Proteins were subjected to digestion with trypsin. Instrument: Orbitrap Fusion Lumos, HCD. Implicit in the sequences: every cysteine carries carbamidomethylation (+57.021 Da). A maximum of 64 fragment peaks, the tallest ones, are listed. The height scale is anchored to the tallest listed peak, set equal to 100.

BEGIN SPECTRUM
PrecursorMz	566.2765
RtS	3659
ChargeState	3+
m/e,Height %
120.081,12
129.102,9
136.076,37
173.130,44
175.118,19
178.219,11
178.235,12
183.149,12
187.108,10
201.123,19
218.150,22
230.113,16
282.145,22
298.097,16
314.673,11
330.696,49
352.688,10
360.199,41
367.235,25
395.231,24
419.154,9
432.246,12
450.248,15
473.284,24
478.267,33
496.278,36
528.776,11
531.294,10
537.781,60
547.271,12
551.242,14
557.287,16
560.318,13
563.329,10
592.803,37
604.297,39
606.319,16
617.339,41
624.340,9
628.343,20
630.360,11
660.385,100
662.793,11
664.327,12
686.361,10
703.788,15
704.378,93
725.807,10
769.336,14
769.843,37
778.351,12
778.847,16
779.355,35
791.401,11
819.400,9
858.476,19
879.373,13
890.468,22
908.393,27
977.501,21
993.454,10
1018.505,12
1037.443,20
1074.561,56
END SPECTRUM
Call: CHPVGIDEEPLQFR
Match confidence: near certain, 99%
Not ruled out: none
PTMs: only the fixed ones | Share of listed intensity explained: 24% | Backbone bonds with an ion: 9 of 13 | Specificity: one end was not made by the enzyme | Order not fixed by the main ion series: C1-H2, P3-G5, Q12-F13
Peaks accounted for:
120.081: imm F
175.118: y1
298.097: b2
330.696: y5++
367.235: int. PVGI
450.248: y3
551.242: b5
563.329: y4
660.385: y5
664.327: b6
779.355: b7
908.393: b8
1037.443: b9